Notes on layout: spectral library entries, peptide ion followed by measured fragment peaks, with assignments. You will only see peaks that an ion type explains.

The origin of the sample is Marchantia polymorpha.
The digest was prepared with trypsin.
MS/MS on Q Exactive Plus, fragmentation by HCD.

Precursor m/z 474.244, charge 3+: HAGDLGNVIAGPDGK
[110.071,6] = H immonium
[129.102,21] = y1-H2O
[130.086,6] = y1-NH3
[147.112,12] = y1
[186.123,7] = y2-H2O
[191.081,6] = b4^2+
[204.134,28] = y2
[209.102,9] = b2
[270.108,9] = internal-GPD
[276.130,6] = b6^2+
[329.181,8] = y7^2+
[381.152,16] = b4
[382.684,5] = b8^2+
[398.203,7] = y4-H2O
[416.213,22] = y4
[455.223,5] = y5-H2O
[466.238,6] = b10-NH3^2+
[494.235,17] = b5
[494.750,17] = b11-NH3^2+
[544.271,100] = y6
[551.255,25] = b6
[637.299,6] = a7
[647.287,8] = b7-H2O
[657.352,44] = y7
[665.299,88] = b7
[736.369,12] = a8
[764.367,42] = b8
Confidence: secure, 99%

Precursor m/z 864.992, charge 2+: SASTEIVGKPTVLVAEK
[129.102,22] = y1-H2O
[130.086,13] = y1-NH3
[131.081,5] = a2
[147.112,29] = y1
[159.076,12] = b2
[186.123,8] = internal-GK
[228.098,6] = b3-H2O
[231.097,7] = internal-TE
[246.109,11] = b3
[258.144,13] = y2-H2O
[276.155,16] = y2
[298.176,6] = internal-PTV
[300.119,7] = internal-STE-H2O
[318.130,7] = internal-STE
[329.145,19] = b4-H2O
[344.181,7] = internal-TEI
[347.191,41] = y3
[411.260,6] = internal-PTVL
[431.214,9] = internal-STEI
[446.260,21] = y4
[448.205,7] = a5
[458.186,46] = b5-H2O
[476.197,44] = b5
[510.329,10] = internal-PTVLV
[559.349,15] = y5
[561.287,10] = a6
[570.852,7] = y11^2+
[571.273,27] = b6-H2O
[589.282,35] = b6
[627.394,14] = y12^2+
[670.335,13] = b7-H2O
[688.351,19] = b7
[742.438,14] = y14^2+
[785.951,21] = y15^2+
[838.496,5] = y8-H2O
[855.982,13] = precursor-H2O^2+
[856.512,85] = y8
[873.470,5] = b9
[984.606,19] = y9
[1041.627,100] = y10
[1140.696,72] = y11
[1170.624,8] = b12
[1253.777,27] = y12
[1283.715,10] = b13
[1582.852,6] = b16
Confidence: secure, 99%

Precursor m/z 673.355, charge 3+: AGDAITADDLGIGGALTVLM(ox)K
[129.102,17] = y1-H2O
[130.085,14] = y1-NH3
[143.117,21] = internal-LG-CO
[147.111,30] = y1
[157.132,22] = internal-AI-CO
[171.111,20] = internal-LG
[185.127,16] = internal-AI
[187.069,15] = internal-DA
[244.091,41] = b3
[261.127,13] = internal-LM(ox)
[287.133,17] = a4
[294.146,33] = y2
[315.127,44] = b4
[400.216,36] = a5
[407.228,43] = y3
[428.207,16] = b5
[506.302,24] = y4
[543.344,23] = y5-CH4SO
[607.342,58] = y5
[720.430,24] = y6
[830.348,19] = b9
[841.507,45] = y9-CH4SO
[848.476,41] = y8
[905.505,100] = y9
[982.429,25] = b11-H2O
[1000.452,36] = b11
Confidence: secure, 99%